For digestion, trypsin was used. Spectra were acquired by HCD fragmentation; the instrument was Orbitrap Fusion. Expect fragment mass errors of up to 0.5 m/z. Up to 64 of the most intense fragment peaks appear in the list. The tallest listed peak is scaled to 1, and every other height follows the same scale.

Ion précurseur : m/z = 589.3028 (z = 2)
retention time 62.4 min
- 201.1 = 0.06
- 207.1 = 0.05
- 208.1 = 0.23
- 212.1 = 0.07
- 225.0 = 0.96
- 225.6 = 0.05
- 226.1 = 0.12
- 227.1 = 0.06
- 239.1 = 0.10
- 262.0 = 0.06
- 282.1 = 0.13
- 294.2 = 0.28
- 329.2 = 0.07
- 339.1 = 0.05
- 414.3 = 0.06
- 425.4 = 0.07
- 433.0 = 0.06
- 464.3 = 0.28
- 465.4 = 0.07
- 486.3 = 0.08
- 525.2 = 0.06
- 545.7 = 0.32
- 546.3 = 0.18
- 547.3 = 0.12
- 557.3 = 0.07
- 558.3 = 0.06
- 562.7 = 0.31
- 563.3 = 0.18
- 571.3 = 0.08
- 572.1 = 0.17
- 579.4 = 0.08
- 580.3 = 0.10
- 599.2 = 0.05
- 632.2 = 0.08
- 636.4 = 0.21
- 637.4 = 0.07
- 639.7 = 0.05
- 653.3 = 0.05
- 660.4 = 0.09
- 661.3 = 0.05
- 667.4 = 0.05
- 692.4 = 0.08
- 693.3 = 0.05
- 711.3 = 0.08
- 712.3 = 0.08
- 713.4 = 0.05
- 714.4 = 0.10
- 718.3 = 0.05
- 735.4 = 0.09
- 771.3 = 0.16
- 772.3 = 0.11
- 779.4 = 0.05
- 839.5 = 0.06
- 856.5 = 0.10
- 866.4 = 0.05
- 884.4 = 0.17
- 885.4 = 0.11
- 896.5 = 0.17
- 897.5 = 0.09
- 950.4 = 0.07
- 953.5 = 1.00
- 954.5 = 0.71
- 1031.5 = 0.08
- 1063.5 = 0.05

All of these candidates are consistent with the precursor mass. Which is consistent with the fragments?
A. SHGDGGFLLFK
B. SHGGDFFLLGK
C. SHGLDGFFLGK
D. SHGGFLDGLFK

D, SHGGFLDGLFK.

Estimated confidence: 0.99
Matched peaks:
207.1	b2-H2O
208.1	b2-NH3
225.0	b2
282.1	b3
294.2	y2
339.1	b4
464.3	y4
465.4	y4 isotope
486.3	b5
545.7	y10^2
571.3	a6
579.4	y5
580.3	precursor-H2O^2
599.2	b6
692.4	y6
714.4	b7
771.3	b8
839.5	y7
866.4	b9-H2O
884.4	b9
885.4	b9 isotope
896.5	y8
897.5	y8 isotope
953.5	y9
954.5	y9 isotope
1031.5	b10